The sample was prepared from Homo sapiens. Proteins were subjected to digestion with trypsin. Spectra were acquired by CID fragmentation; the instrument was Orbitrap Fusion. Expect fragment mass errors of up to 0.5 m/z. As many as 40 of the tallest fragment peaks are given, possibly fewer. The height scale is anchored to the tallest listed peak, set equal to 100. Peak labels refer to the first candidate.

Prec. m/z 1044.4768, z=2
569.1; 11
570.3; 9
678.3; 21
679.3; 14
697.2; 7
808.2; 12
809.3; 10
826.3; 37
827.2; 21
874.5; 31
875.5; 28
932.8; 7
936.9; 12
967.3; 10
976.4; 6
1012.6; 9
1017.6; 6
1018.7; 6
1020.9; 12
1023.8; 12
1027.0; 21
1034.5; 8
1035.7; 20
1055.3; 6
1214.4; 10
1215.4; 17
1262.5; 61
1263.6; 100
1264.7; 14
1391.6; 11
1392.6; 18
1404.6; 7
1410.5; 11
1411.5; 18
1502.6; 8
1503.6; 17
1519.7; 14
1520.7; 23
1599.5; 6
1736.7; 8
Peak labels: 678.3 y4 | 874.5 y6 | 1034.5 y7 | 1262.5 y9 | 1391.6 y10 | 1519.7 y11 | 932.8 y14^2 | 976.4 y15^2 | 569.1 b5 | 697.2 b6 | 826.3 b7 | 1214.4 b10 | 1410.5 b12 | 1017.6 y7-NH3 | 1502.6 y11-NH3 | 808.2 b7-H2O | 1392.6 b12-H2O | 1035.7 prec-H2O^2 | 827.2 b7+i
Potential peptides:
1) HSQTDQEPMC(+57.02)PVGMNK(+229.16) (0.99)
Modified residues: carbamidomethylation on C10 and a TMT 6/10/11-plex tag on K16; Mass error: -2.2 ppm; Share of listed intensity explained: 47%; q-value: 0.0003; Source protein: Collagen alpha-2(IV) chain (COL4A2, P08572); Residues: 1495-1510; Species: Homo sapiens; Observed mass: 2086.939 Da; Residues the ladder does not order: Q3-D5, P8-M9, P11-V12, G13-K16